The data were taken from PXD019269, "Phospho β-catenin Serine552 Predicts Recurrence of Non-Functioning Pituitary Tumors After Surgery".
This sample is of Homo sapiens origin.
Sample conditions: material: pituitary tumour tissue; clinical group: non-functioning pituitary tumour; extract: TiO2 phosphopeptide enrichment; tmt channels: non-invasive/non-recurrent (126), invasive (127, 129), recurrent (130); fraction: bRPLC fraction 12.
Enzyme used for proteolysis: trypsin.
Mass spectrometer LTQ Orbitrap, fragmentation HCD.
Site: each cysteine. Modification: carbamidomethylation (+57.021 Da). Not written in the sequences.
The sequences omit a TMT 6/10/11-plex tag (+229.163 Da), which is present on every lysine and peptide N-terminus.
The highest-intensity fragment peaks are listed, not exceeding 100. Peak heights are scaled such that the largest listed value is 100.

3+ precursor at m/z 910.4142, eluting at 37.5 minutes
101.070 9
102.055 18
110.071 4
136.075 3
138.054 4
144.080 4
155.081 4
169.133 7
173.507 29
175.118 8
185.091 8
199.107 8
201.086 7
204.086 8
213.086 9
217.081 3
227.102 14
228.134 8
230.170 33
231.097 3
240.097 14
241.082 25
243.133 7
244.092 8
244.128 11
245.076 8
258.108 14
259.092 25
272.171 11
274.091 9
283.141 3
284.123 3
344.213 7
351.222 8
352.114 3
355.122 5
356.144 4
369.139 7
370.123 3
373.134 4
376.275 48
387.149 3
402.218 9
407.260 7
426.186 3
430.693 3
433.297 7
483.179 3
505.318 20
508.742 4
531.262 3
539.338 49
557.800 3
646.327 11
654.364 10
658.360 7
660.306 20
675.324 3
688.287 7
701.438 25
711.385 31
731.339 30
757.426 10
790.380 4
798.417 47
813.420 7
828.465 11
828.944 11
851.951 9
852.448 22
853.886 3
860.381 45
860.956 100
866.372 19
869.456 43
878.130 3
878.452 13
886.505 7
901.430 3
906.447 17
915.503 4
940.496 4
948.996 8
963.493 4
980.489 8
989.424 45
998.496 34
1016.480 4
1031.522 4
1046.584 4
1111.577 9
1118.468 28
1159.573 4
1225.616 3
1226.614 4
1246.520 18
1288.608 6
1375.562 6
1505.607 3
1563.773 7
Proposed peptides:
* GDEEAEEEQEENLEASGDYK (prob. 0.99)
Modifications: only the fixed ones
Formula: C107[13C]8H175N25[15N]2O49
Monoisotopic mass: 2728.2241 Da
Matched intensity: 45%
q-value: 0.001
Protein: X-ray repair cross-complementing protein 6 (XRCC6, P12956)
Location: 12-31
Organism: Homo sapiens
Precursor neutral mass: 2728.221 Da
Termini: one end was not made by the enzyme
Labelled peaks:
- y1, 376.275
- y2, 539.338
- y3, 654.364
- y4, 711.385
- y5, 798.417
- y6, 869.456
- y7, 998.496
- y8, 1111.577
- y9, 1225.616
- b2, 402.218
- b3, 531.262
- b4, 660.306
- b5, 731.339
- b6, 860.381
- b7, 989.424
- b8, 1118.468
- b9, 1246.520
- b10, 1375.562
- y7-H2O, 980.489
- internal-EEN-H2O, 355.122
- internal-EEQ-H2O, 369.139
- internal-EEN, 373.134
- internal-EEQ, 387.149
- imm. Q, 101.070
- imm. E, 102.055
- imm. Y, 136.075
- whole tag, 230.170
- y9 isotope, 1226.614